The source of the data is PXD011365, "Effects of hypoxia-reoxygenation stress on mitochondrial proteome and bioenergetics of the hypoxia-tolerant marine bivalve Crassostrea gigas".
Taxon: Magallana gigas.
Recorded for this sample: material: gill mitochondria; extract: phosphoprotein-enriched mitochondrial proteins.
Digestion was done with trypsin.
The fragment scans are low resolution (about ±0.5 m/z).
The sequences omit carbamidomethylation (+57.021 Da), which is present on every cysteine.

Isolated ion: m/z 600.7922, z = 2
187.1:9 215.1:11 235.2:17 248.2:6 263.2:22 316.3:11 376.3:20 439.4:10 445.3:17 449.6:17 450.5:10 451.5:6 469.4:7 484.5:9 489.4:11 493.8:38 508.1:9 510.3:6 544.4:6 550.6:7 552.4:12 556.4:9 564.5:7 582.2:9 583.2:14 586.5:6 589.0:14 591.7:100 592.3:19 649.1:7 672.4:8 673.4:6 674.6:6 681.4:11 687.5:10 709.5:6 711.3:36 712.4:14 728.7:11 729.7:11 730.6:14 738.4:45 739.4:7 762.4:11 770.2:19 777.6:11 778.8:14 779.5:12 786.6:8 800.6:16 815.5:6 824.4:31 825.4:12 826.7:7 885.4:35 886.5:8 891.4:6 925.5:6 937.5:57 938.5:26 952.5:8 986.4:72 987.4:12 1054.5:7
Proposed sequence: DVTFGELYEK
How sure: secure, 99%
Mods: none | Calculated mass: 1199.5710 Da | Precursor mass error: -1.0 ppm | Explained intensity: 42% | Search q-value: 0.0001 | Neutral mass: 1199.570 Da | Order taken from the database: D1-V2
Assignments: [(439.4, "y3"), (552.4, "y4"), (681.4, "y5"), (738.4, "y6"), (885.4, "y7"), (986.4, "y8"), (493.8, "y8(2+)"), (215.1, "b2"), (316.3, "b3"), (649.1, "b6"), (762.4, "b7"), (925.5, "b8"), (1054.5, "b9"), (445.3, "b4-H2O"), (187.1, "a2"), (591.7, "p-H2O(2+)"), (739.4, "y6+i"), (886.5, "y7+i"), (987.4, "y8+i")]